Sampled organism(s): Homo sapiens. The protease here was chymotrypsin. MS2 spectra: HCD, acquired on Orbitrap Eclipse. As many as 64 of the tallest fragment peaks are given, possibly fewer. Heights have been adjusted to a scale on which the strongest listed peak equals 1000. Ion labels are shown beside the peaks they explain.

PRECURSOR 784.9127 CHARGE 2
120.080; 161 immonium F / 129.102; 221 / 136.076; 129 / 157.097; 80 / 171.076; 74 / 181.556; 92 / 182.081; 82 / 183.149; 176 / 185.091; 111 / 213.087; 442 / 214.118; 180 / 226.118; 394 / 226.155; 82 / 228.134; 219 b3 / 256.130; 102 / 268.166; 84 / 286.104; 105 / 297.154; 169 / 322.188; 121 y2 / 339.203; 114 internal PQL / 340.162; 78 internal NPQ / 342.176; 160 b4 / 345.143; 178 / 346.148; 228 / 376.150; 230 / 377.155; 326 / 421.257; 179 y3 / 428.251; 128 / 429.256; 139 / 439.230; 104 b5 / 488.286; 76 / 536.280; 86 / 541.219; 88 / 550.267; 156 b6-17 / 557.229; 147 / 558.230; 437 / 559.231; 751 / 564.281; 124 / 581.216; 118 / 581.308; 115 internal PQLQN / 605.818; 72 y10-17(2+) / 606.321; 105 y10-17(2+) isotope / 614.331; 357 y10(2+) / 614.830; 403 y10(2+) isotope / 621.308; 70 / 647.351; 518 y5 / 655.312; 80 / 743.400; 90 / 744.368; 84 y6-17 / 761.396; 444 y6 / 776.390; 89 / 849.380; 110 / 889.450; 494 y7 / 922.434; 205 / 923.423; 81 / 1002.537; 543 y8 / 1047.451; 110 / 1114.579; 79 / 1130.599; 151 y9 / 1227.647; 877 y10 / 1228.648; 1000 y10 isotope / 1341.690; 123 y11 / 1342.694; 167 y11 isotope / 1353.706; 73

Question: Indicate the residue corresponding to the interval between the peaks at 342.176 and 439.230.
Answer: The separation is 97.054, consistent with proline (P) at residue mass 97.053.

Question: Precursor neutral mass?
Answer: 1567.811 Da, which is the difference m/z − 1.00728 multiplied by 2.

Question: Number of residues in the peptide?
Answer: It contains 14 residues.

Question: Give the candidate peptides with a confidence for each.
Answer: AGVNPQLQNPEVRF [99%]

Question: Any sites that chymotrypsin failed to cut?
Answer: The enzyme failed to cut after L7, giving a count of 1.